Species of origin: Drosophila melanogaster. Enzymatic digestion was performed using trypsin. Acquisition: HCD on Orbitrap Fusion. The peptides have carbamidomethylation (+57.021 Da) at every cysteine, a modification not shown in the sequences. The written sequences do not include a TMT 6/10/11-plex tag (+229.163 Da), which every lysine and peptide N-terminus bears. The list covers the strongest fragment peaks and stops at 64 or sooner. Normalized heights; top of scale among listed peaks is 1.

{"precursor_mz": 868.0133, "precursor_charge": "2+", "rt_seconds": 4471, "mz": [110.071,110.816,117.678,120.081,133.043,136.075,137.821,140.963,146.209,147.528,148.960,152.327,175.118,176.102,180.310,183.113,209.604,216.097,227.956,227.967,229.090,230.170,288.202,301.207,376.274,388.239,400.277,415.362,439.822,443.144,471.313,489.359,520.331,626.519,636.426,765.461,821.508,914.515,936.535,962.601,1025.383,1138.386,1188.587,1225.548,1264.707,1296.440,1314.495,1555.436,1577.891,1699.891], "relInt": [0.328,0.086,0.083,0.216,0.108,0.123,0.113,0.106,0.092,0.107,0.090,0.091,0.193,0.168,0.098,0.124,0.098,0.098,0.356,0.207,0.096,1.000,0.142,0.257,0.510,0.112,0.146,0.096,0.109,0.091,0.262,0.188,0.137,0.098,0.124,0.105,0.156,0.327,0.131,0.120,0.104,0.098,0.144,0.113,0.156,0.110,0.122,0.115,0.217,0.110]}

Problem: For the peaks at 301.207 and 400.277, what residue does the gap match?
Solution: The gap equals 99.070 and corresponds to valine (V), which has a residue mass of 99.068.

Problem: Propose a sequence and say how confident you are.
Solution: AVASQLDANFLK (0.99)

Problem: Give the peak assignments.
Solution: y1+ = 376.274, y2+ = 489.359, y3+ = 636.426, y5+ = 821.508, y6+ = 936.535, y9+ = 1264.707, b1+ = 301.207, b2+ = 400.277, b3+ = 471.313, b7+ = 914.515, imm F = 120.081, cleaved tag = 230.170

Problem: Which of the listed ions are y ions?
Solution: y1, y2, y3, y5, y6 and y9.

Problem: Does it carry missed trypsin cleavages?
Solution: None present.

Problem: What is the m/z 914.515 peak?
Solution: It is b7+ at m/z 914.515: the first 7 residues (AVASQLD), charge 1+.